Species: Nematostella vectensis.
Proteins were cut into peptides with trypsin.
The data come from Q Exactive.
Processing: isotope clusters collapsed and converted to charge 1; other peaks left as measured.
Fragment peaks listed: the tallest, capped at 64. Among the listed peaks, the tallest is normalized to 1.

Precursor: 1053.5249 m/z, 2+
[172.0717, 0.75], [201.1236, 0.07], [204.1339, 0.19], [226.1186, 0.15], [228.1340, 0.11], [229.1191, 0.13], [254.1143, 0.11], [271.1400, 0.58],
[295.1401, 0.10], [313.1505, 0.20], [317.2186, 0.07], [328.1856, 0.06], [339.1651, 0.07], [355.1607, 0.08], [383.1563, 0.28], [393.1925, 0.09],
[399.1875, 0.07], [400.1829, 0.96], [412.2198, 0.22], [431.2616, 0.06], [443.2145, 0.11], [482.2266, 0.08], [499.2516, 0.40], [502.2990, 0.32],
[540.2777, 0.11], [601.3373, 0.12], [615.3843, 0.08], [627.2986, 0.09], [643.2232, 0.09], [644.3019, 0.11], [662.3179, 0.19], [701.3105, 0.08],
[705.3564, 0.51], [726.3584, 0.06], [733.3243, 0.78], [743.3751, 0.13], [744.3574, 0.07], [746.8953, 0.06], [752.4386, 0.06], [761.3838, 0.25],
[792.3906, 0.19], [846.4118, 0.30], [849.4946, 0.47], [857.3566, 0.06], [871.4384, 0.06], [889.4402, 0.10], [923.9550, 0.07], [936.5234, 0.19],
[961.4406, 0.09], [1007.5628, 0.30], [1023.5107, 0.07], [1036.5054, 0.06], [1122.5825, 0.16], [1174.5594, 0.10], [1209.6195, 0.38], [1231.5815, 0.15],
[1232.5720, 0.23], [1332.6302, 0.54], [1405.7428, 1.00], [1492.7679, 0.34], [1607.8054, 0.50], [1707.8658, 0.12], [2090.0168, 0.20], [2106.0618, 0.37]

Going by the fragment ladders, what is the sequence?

The neutral mass is 2105.035 Da for the 2+ precursor at m/z 1053.5249.

y series (read from the C-terminus; start 19.018, water plus a proton):
y2 204.1339: +185.1161 = a gap that could be G + K
y3 317.2186: +113.0847 = L/I
y4 431.2616: +114.0430 = N
y5 502.2990: +71.0374 = A
y6 615.3843: +113.0853 = L/I
y7 752.4386: +137.0543 = H
y8 849.4946: +97.0560 = P
y9 936.5234: +87.0288 = S
y10 1007.5628: +71.0394 = A
y11 1122.5825: +115.0197 = D
y12 1209.6195: +87.0370 = S
y14 1405.7428: +196.1233 = a gap that could be P + V
y15 1492.7679: +87.0251 = S
y16 1607.8054: +115.0375 = D
From the last y ion to the intact peptide (MH+): 498.24 = a gap, left open

b series, N-terminal end first, starting from the mass of a proton (1.007):
b(n) 172.0717: +171.0644 = a gap that could be G + N
b(n) 271.1400: +99.0683 = V
b(n) 400.1829: +129.0429 = E
b(n) 499.2516: +99.0687 = V
b(n) 701.3105: +202.0589 = a gap that could be A + M, or D + S

Reading, N- to C-terminus: <171.0644>VEVDS<196.1233>SDASPHLANL<185.1161> (unresolved stretches are given as masses). I and L are not distinguished.

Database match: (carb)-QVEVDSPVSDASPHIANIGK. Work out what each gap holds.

(carb)-Q weighs 171.064, for the gap of 171.0644.
PV weighs 196.121, for the gap of 196.1233.
GK weighs 185.116, for the gap of 185.1161.
Its calculated mass is 2105.039 Da, and the precursor gives 2105.035.

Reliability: high
Identified fragments: b1 = 172.0717 | VE-CO internal = 201.1236 | y2 = 204.1339 | NI internal = 228.1340 | VE internal = 229.1191 | b2-NH3 = 254.1143 | b2 = 271.1400 | y3 = 317.2186 | VEV internal = 328.1856 | b3-NH3 = 383.1563 | VDSP internal = 399.1875 | b3 = 400.1829 | y4 = 431.2616 | VEVD internal = 443.2145 | b4-NH3 = 482.2266 | b4 = 499.2516 | y5 = 502.2990 | y6 = 615.3843 | b6 = 701.3105 | y15^2 = 746.8953 | y7 = 752.4386 | y8 = 849.4946 | y9 = 936.5234 | y10 = 1007.5628 | y11 = 1122.5825 | y12 = 1209.6195 | y14 = 1405.7428 | y15 = 1492.7679 | y16 = 1607.8054